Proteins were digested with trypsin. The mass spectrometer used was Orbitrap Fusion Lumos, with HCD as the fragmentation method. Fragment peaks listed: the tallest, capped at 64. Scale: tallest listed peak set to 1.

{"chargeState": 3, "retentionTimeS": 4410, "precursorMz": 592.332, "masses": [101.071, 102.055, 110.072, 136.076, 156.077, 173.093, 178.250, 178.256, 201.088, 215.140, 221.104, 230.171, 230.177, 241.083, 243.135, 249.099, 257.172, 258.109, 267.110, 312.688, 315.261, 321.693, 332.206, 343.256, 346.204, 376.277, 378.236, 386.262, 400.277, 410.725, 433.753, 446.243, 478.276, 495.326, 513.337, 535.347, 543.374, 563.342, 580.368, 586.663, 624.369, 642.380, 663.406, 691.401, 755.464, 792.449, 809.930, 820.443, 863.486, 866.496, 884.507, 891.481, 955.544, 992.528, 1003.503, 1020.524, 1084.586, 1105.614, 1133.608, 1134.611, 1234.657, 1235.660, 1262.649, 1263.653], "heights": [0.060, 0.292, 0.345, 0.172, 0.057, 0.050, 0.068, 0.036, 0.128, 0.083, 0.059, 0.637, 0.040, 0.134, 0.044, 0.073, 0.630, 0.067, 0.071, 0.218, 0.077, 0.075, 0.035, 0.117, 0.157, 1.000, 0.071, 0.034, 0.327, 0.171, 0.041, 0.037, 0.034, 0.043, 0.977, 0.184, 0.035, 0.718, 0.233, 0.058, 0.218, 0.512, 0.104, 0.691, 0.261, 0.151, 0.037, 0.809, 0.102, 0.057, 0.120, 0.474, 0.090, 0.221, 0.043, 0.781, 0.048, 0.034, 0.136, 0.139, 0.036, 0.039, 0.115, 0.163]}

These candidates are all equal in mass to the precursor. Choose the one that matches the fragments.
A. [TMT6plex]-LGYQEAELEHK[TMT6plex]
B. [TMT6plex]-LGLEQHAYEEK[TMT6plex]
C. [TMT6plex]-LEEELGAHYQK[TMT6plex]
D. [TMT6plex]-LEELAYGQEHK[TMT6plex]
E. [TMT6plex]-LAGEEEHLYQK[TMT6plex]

Candidate A.

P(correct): 99%
Identified fragments: 376.28 is y1; 513.34 is y2; 820.44 is b5; 1020.52 is b7; 563.34 is b3; 691.40 is b4; 230.17 is intact tag; 257.17 is y2++; 642.38 is y3; 891.48 is b6; 110.07 is H immonium; 400.28 is b2; 102.06 is E immonium; 755.46 is y4; 992.53 is a7; 312.69 is y3-H2O++; 624.37 is y3-H2O; 535.35 is a3; 136.08 is Y immonium; 1263.65 is b9 isotope; 792.45 is a5; 1134.61 is b8 isotope; 1133.61 is b8; 201.09 is int. EA; 884.51 is y5; 343.26 is b1; 1262.65 is b9; 663.41 is a4; 863.49 is a6; 955.54 is y6; 215.14 is int. EL-CO; 315.26 is a1; 321.69 is y3++; 249.10 is int. EH-H2O; 267.11 is int. EH; 378.24 is y4++; 258.11 is int. QE; 101.07 is Q immonium; 866.50 is y5-H2O; 173.09 is int. EA-CO; 1084.59 is y7; 243.14 is int. EL; 495.33 is y2-H2O; 1003.50 is b7-NH3; 433.75 is y5-H2O++; 1235.66 is a9 isotope; 1234.66 is a9; 478.28 is y6++; 1105.61 is a8